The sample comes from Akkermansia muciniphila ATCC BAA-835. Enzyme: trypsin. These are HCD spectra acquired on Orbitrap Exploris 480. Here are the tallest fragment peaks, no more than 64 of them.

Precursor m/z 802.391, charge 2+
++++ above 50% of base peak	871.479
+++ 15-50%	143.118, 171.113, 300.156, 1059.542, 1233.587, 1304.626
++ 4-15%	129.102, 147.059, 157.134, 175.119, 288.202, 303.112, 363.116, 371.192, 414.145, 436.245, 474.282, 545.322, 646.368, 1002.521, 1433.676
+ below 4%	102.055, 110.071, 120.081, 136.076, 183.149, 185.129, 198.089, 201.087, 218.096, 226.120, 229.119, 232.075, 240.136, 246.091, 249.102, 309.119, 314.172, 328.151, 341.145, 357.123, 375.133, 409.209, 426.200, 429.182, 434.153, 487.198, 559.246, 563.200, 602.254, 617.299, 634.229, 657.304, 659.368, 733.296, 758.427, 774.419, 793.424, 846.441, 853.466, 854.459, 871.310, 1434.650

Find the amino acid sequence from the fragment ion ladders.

The precursor is at m/z 802.391, its charge is 2+, and its neutral mass is 1602.767 Da.

The y series is read from the C-terminus and starts from water plus a proton (19.018):
y1 175.119: +156.101 = R
y2 288.202: +113.083 = L/I
y3 474.282: +186.080 = W
y4 545.322: +71.040 = A
y5 646.368: +101.046 = T
y6 774.419: +128.051 = Q
y7 871.479: +97.060 = P
y8 1002.521: +131.042 = M
y9 1059.542: +57.021 = G
y? 1233.587: +174.045 = a gap that could be A + C, or S + S
y? 1304.626: +71.039 = A
y? 1433.676: +129.050 = E
Gap between the last y ion and the whole peptide (MH+): 170.10 = a gap that could be A + V, or G + L/I

For the b series, read from the N-terminus and start from a proton (1.007):
b2 171.113: +170.106 = a gap that could be A + V, or G + L/I
b3 300.156: +129.043 = E
b4 371.192: +71.036 = A
b6 602.254: +231.062 = a gap that could be C + Q
b7 733.296: +131.042 = M

What the steps support is <gap 170.106>EA<gap 174.045>GMPQTAWLR; they leave the rest open. L stands for leucine or isoleucine, which have the same mass.

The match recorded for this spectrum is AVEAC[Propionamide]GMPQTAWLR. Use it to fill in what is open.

170.106 = AV (calculated 170.106)
174.045 = C[Propionamide] (calculated 174.046)
Whole peptide: calculated 1602.765 Da, measured 1602.767.

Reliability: 90%
Ion assignments:
| m/z | ion |
|---|---|
| 175.119 | y1 |
| 288.202 | y2 |
| 474.282 | y3 |
| 545.322 | y4 |
| 646.368 | y5 |
| 774.419 | y6 |
| 871.479 | y7 |
| 436.245 | y7(2+) |
| 1002.521 | y8 |
| 1059.542 | y9 |
| 1233.587 | y10 |
| 617.299 | y10(2+) |
| 1304.626 | y11 |
| 1433.676 | y12 |
| 171.113 | b2 |
| 300.156 | b3 |
| 371.192 | b4 |
| 602.254 | b6 |
| 733.296 | b7 |
| 853.466 | y7-H2O |
| 854.459 | y7-NH3 |
| 143.118 | a2 |
| 201.087 | internal-EA |
| 218.096 | internal-AC[Propionamide]-CO |
| 226.120 | internal-PQ |
| 229.119 | internal-VE |
| 232.075 | internal-C[Propionamide]G |
| 246.091 | internal-AC[Propionamide] |
| 303.112 | internal-AC[Propionamide]G |
| 357.123 | internal-EAC[Propionamide]-H2O |
| 363.116 | internal-C[Propionamide]GM |
| 375.133 | internal-EAC[Propionamide] |
| 434.153 | internal-AC[Propionamide]GM |
| 102.055 | imm(E) |